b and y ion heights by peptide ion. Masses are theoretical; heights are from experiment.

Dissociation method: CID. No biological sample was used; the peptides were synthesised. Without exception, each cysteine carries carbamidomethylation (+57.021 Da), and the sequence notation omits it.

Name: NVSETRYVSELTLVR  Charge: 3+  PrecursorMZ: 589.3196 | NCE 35
175.1190 1 y1
194.1394 1 y3^2
214.1186 6 b2
274.1874 3 y2
301.1506 1 b3
301.2052 1 y5^2
344.1747 1 b6^2
365.7265 1 y6^2
387.2714 6 y3
409.2425 3 y7^2
425.7063 2 b7^2
430.1932 1 b4
458.7767 2 y8^2
475.2405 11 b8^2
488.3191 12 y4
518.7565 2 b9^2
531.2409 1 b5
540.3084 1 y9^2
583.2778 12 b10^2
601.4032 5 y5
618.3589 1 y10^2
639.8199 6 b11^2
668.8828 3 y11^2
687.3420 1 b6
690.3437 9 b12^2
730.4457 2 y6
733.4041 7 y12^2
746.8857 2 b13^2
776.9201 100 y13^2
796.4199 4 b14^2
817.4778 10 y7
826.4543 1 y14^2
850.4053 4 b7
916.5462 1 y8
949.4738 3 b8
1036.5059 1 b9
1079.6095 1 y9
1165.5483 1 b10
1235.7107 1 y10
1278.6324 1 b11

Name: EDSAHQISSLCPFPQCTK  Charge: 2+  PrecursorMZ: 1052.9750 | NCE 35
332.1089 1 b3
403.1460 1 b4
408.1911 10 y3
478.2094 1 b9^2
536.2497 3 y4
540.2049 15 b5
575.7728 1 y9^2
633.3025 92 y5
662.8049 1 y11^2
668.2634 31 b6
719.3469 1 y12^2
780.3709 5 y6
781.3475 43 b7
783.3762 3 y13^2
785.3538 2 b14^2
849.3831 2 b15^2
851.9056 37 y14^2
868.3795 16 b8
877.4236 95 y7
887.4242 6 y15^2
929.3984 1 b16^2
930.9402 49 y16^2
955.4116 7 b9
979.9222 7 b17^2
988.4537 11 y17^2
1037.4543 64 y8
1068.4956 16 b10
1150.5383 16 y9
1228.5262 51 b11
1237.5704 32 y10
1324.6024 100 y11
1325.5791 51 b12
1437.6865 45 y12
1472.6475 54 b13
1565.7451 21 y13
1569.7002 1 b14
1697.7588 7 b15
1702.8040 1 y14
1857.7894 1 b16
1958.8372 1 b17

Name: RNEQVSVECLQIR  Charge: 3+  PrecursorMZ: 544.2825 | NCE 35
175.1190 34 y1
264.6299 1 b4^2
265.1765 2 y4^2
271.1513 8 b2
288.2030 25 y2
314.1641 6 b5^2
345.1918 14 y5^2
357.6801 18 b6^2
400.1939 9 b3
407.2143 13 b7^2
409.7131 18 y6^2
416.2616 100 y3
459.2473 17 y7^2
471.7356 24 b8^2
502.7633 16 y8^2
528.2525 17 b4
529.3456 48 y4
551.7509 6 b9^2
552.2975 6 y9^2
608.2930 32 b10^2
627.3209 13 b5
672.3223 52 b11^2
680.8481 7 y11^2
689.3763 31 y5
714.3529 21 b6
728.8643 29 b12^2
813.4213 18 b7
818.4189 37 y6
917.4873 5 y7
942.4639 10 b8
1004.5193 5 y8
1102.4946 1 b9

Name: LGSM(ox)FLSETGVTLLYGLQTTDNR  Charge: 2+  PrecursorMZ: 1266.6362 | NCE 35
404.1888 2 y3
405.1802 2 b4
505.2365 6 y4
552.2487 3 b5
606.2842 17 y5
647.3435 6 y11^2
665.3327 6 b6
697.8674 1 y12^2
734.3428 25 y6
747.4016 1 y13^2
752.3647 4 b7
826.4361 3 y15^2
847.4268 11 y7
881.4073 5 b8
904.4483 100 y8
934.4734 2 y17^2
982.4550 5 b9
991.0154 2 y18^2
1039.4764 4 b10
1064.5497 3 y19^2
1067.5116 97 y9
1138.5449 19 b11
1180.5957 59 y10
1181.5834 67 y21^2
1239.5925 18 b12
1293.6797 27 y11
1352.6766 12 b13
1394.7274 59 y12
1465.7607 13 b14
1493.7958 12 y13
1550.8173 23 y14
1628.8240 9 b15
1651.8650 20 y15
1685.8455 3 b16
1780.9076 7 y16
1798.9296 5 b17
1867.9396 14 y17
1926.9882 2 b18
1981.0237 3 y18

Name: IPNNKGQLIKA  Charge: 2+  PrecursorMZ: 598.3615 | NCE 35
211.1441 4 b2
218.1499 13 y2
325.1870 2 b3
331.2340 2 y3
376.7061 1 b7^2
433.2481 10 b8^2
439.2299 3 b4
444.3181 5 y4
489.7902 2 b9^2
493.2931 10 y9^2
541.8195 100 y10^2
553.8376 52 b10^2
567.3250 10 b5
572.3766 5 y5
624.3464 1 b6
629.3981 14 y6
752.4050 1 b7
757.4930 3 y7
865.4890 15 b8
871.5359 7 y8
978.5731 45 b9
985.5789 2 y9
1082.6317 1 y10

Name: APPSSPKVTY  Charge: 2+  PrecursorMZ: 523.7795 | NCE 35
169.0972 14 b2
182.0812 8 y1
266.1499 2 b3
283.1288 5 y2
353.1819 3 b4
382.1973 1 y3
391.2082 1 y7^2
433.2425 9 b9^2
439.7346 54 y8^2
440.2140 54 b5
488.2609 50 y9^2
510.2922 1 y4
607.3450 12 y5
665.3617 2 b7
694.3770 5 y6
764.4301 7 b8
781.4091 7 y7
865.4778 15 b9
878.4618 100 y8
975.5146 1 y9

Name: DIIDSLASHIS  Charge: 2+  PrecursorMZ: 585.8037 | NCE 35
219.1339 14 y2
229.1183 19 b2
314.1767 1 y6^2
342.2024 11 b3
356.1928 18 y3
357.6927 5 y7^2
415.2061 2 y8^2
443.2249 26 y4
457.2293 8 b4
471.7482 18 y9^2
476.7404 46 b9^2
514.2620 37 y5
528.2902 6 y10^2
533.2824 66 b10^2
544.2613 10 b5
627.3461 9 y6
657.3454 16 b6
714.3781 17 y7
728.3825 22 b7
815.4146 18 b8
829.4050 33 y8
942.4891 37 y9
952.4734 100 b9
1055.5731 1 y10
1065.5575 13 b10

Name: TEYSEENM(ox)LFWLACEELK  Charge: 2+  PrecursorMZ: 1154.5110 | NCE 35
389.2395 2 y3
394.1609 1 b3
481.1929 1 b4
518.2820 6 y4
598.2944 1 y9^2
610.2355 1 b5
678.3127 33 y5
728.3542 1 y11^2
739.2781 3 b6
749.3498 66 y6
785.3756 1 y12^2
853.3210 2 b7
862.4339 68 y7
914.4182 2 y14^2
957.9343 2 y15^2
1000.3564 7 b8
1039.4659 26 y16^2
1048.5132 100 y8
1103.9872 2 y17^2
1113.4404 17 b9
1195.5817 47 y9
1260.5089 21 b10
1308.6656 21 y10
1446.5883 15 b11
1455.7010 9 y11
1559.6722 17 b12
1569.7440 16 y12
1630.7094 9 b13
1698.7866 10 y13
1790.7400 3 b14
1827.8292 4 y14
1914.8612 3 y15
1919.7826 1 b15

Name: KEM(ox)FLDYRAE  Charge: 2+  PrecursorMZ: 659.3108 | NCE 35
219.0975 1 y2
258.1448 1 b2
327.1481 1 y5^2
333.1700 1 b5^2
375.1987 3 y3
405.1802 1 b3
457.2243 1 y7^2
472.2151 1 b7^2
530.7421 1 y8^2
538.2620 100 y4
550.2657 6 b8^2
552.2487 1 b4
585.7842 6 b9^2
595.2634 3 y9^2
653.2889 5 y5
665.3327 1 b5
766.3730 7 y6
780.3597 59 b6
913.4414 10 y7
943.4230 1 b7
1060.4768 8 y8
1099.5240 1 b8
1170.5612 1 b9
1189.5194 10 y9

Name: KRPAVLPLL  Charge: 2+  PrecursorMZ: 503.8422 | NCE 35
227.1503 1 b4^2
245.1860 7 y2
285.2033 6 b2
333.2265 2 b6^2
342.2387 63 y3
381.7529 30 b7^2
382.2561 10 b3
438.2949 100 b8^2
439.7947 2 y8^2
453.2932 3 b4
455.3228 24 y4
552.3616 26 b5
554.3912 1 y5
625.4283 1 y6
665.4457 100 b6
722.4811 9 y7
762.4985 5 b7
875.5825 6 b8
878.5822 2 y8